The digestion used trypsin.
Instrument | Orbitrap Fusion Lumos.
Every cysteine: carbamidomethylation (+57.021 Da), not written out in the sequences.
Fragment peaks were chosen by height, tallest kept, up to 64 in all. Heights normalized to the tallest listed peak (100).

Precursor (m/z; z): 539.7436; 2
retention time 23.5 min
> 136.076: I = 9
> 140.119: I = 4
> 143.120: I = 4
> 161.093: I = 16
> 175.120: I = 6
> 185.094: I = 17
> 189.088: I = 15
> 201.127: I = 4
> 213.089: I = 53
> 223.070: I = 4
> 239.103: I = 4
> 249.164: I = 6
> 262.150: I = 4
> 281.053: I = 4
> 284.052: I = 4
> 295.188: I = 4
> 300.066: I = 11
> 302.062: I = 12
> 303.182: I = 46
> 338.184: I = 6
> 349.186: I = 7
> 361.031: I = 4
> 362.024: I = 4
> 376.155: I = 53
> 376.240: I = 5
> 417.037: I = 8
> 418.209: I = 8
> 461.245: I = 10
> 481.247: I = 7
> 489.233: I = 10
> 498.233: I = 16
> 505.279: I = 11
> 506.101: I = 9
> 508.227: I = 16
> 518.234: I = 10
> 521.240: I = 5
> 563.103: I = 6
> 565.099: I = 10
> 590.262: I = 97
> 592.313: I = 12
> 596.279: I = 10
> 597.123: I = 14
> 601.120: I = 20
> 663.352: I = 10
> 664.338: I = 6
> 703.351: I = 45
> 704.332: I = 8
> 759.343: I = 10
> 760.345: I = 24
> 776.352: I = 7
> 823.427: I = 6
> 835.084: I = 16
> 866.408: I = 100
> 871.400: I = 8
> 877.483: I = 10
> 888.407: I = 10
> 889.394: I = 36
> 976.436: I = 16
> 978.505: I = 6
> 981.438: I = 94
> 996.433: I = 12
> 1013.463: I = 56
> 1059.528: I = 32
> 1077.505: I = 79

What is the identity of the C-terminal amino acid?
Residue: arginine (R).

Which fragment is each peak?
175.120  y1 +R
303.182  y2 +Q
418.209  y3 +D
590.262  y5 +GD
703.351  y6 +L
866.408  y7 +Y
981.438  y8 +D
213.089  b2 +PD
376.155  b3 +Y
489.233  b4 +L
185.094  a2
461.245  a4
136.076  Imm-Y

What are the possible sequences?
#1 PDYLGDDQR [confident]

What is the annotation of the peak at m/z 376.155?
The peak at m/z 376.155 is b3: the first 3 residues (PDY), charge 1+.

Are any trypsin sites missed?
No missed sites.